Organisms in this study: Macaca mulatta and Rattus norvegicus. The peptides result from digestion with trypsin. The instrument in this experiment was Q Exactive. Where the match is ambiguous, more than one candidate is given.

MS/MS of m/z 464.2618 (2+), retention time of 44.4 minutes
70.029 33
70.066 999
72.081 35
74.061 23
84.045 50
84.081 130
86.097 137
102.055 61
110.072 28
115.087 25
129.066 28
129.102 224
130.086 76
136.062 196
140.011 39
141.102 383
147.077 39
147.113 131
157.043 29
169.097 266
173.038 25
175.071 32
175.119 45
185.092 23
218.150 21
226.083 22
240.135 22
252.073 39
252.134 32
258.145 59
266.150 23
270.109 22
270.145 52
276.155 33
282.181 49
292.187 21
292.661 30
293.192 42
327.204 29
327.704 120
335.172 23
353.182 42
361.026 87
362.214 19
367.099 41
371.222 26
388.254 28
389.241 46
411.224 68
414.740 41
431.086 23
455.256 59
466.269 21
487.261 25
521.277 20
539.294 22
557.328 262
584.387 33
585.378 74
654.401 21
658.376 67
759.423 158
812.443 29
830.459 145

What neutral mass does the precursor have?
The neutral mass is 926.509 Da, from (m/z − 1.00728) × 2.

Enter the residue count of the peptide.
It contains 9 residues.

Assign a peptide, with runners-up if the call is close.
PATTPALEK [99%]

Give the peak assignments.
70.066: imm(P)
74.061: imm(T)
84.045: imm(E-18)
84.081: imm(K-17)
86.097: imm(L/I)
102.055: imm(E)
129.102: y1-18
130.086: y1-17
141.102: a2
147.113: y1
169.097: b2
252.134: b3-18
258.145: y2-18
270.145: b3
276.155: y2
282.181: internal-PAL
353.182: b4-18
389.241: y3
411.224: internal-PALE
455.256: parent-18^2+
557.328: y5
658.376: y6
759.423: y7
812.443: y8-18
830.459: y8

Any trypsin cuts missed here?
Zero missed sites.